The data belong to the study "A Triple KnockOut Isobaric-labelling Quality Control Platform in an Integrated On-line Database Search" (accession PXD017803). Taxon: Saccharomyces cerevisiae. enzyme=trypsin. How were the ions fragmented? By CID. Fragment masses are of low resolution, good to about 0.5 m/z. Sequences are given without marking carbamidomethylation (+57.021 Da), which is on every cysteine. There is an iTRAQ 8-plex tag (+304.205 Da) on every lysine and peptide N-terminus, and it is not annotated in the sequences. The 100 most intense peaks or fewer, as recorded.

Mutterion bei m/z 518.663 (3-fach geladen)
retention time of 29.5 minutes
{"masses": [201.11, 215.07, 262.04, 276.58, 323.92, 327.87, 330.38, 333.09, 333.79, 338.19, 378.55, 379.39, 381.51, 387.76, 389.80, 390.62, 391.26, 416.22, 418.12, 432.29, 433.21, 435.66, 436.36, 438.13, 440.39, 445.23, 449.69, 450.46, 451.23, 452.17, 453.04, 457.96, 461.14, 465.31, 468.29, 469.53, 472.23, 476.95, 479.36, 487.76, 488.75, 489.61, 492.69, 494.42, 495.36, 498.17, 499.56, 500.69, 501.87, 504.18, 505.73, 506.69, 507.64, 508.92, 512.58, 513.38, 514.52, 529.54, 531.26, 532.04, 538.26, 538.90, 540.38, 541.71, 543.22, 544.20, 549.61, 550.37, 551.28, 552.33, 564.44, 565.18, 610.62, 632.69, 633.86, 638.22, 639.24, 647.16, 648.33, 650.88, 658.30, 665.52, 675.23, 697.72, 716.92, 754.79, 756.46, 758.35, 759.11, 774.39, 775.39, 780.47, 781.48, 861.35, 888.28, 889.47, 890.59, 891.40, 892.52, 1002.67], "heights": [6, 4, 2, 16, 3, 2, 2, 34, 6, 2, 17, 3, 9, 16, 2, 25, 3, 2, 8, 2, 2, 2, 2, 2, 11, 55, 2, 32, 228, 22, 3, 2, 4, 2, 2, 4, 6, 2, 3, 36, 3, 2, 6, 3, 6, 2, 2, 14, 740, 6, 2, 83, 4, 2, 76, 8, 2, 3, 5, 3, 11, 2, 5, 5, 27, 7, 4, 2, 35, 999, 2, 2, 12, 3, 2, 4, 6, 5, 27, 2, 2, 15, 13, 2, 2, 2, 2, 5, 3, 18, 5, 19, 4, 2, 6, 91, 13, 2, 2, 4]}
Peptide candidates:
1. ILGSVDITK - secure
Modifications: only the fixed ones
Monoisotopic mass: 1552.9650 Da
Cleavages seen: 4 of 8
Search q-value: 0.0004
Protein: Aspartokinase (HOM3, P10869)
Taxon: Saccharomyces cerevisiae
Identified fragments: 333.09: y3^2+, 390.62: y4^2+, 445.23: b6^2+, 451.23: y1, 452.17: y1 isotope, 501.87: b7^2+, 543.22: b8-18^2+, 552.33: y2, 648.33: y3-17, 889.47: b6, 890.59: b6 isotope